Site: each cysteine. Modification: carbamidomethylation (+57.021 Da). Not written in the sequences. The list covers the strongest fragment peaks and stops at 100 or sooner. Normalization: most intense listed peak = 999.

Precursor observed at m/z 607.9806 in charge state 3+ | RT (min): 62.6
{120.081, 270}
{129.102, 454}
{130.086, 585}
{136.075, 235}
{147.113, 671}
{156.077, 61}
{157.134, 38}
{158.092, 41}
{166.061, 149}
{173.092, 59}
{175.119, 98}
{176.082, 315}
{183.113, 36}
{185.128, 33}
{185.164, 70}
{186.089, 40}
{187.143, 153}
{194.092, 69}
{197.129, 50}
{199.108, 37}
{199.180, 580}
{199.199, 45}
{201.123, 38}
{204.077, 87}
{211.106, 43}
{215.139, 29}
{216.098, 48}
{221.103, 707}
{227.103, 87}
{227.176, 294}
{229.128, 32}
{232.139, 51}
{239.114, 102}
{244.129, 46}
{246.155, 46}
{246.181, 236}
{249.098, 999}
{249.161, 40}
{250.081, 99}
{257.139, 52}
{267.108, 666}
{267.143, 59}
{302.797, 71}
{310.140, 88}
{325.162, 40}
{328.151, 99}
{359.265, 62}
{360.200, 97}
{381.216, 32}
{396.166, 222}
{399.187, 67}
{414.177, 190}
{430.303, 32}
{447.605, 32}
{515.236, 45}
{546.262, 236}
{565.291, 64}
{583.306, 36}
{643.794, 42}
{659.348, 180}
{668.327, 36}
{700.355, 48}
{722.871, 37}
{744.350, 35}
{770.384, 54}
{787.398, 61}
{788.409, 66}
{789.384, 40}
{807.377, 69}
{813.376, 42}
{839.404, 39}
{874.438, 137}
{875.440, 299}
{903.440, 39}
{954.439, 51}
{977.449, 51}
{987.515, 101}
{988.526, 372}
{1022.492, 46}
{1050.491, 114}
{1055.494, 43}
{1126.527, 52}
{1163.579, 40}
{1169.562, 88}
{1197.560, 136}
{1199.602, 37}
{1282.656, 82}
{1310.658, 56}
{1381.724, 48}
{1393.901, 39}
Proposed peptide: EHFFNRYPETAALVK
Confidence: very high, 99%
PTMs: none; Elemental formula: C85H124N22O23; Theoretical neutral mass: 1820.9210 Da; Share of listed intensity explained: 44%; Cleavages seen: 6 of 14; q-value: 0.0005; Protein: Pyruvate dehydrogenase E1 component (aceE, B4F0Y8); Residues: 337-351; Taxon: Proteus mirabilis; Order not shown by the fragments: E1-H2, F4-A11
Fragment assignments:
120.08: immonium F
129.10: y1-H2O
130.09: y1-NH3
136.08: immonium Y
147.11: y1
239.11: a2
244.13: internal TAA
246.18: y2
249.10: b2-H2O
267.11: b2
310.14: internal PET-H2O
328.15: internal PET
359.27: y3
396.17: b3-H2O
399.19: internal PETA
414.18: b3
430.30: y4
565.29: internal FFNR
583.31: internal PETAAL
813.38: b6-H2O

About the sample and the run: Organisms in this study: Candida albicans and Proteus mirabilis HI4320. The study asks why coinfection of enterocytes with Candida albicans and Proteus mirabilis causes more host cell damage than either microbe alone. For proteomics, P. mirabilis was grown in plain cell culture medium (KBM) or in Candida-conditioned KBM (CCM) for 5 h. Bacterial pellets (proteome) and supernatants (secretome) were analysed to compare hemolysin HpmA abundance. Sample conditions: strain: HI4320; medium: KBM cell culture medium; treatment: none (unconditioned medium); time: 5 h. Proteins were proteolysed with trypsin. Instrument for these spectra: Q Exactive HF.